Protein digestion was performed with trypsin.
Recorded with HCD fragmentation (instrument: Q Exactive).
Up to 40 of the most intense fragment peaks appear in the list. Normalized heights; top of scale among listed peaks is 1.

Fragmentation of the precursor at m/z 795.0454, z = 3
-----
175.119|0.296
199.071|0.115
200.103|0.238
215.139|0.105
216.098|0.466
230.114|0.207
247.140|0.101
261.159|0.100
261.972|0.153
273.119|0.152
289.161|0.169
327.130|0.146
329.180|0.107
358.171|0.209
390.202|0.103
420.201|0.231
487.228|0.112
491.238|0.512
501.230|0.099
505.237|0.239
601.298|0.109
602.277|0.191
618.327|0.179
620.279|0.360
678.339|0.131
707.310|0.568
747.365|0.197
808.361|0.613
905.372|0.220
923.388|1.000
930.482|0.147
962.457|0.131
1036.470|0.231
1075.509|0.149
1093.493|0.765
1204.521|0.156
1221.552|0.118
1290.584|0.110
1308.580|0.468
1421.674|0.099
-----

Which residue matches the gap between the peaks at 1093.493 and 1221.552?
The match is glutamine (Q): gap 128.059, residue mass 128.059.

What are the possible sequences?
SAAQFLESQISQGLDTSEAMNR
Probability: 99%

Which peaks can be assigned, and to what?
175.119 = y1 | 289.161 = y2 | 420.201 = y3 | 491.238 = y4 | 620.279 = y5 | 707.310 = y6 | 808.361 = y7 | 923.388 = y8 | 1036.470 = y9 | 1093.493 = y10 | 1221.552 = y11 | 1308.580 = y12 | 1421.674 = y13 | 230.114 = b3 | 358.171 = b4 | 505.237 = b5 | 618.327 = b6 | 747.365 = b7 | 962.457 = b9 | 602.277 = y5-18 | 905.372 = y8-18 | 1204.521 = y11-17 | 1290.584 = y12-18 | 487.228 = b5-18 | 601.298 = b6-17 | 200.103 = internal AQ | 216.098 = internal SQ | 261.159 = internal FL | 273.119 = internal SQG | 329.180 = internal SQI | 390.202 = internal FLE

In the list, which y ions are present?
y1, y2, y3, y4, y5, y6, y7, y8, y9, y10, y11, y12 and y13.

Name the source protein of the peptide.
Acyl-coenzyme A oxidase (TRIADDRAFT_28074, B3S2A7, Trichoplax adhaerens), residues 492 to 513; it is shared, with other genes numbering 2.

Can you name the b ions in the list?
b3, b4, b5, b6, b7 and b9.

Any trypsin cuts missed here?
Zero missed sites.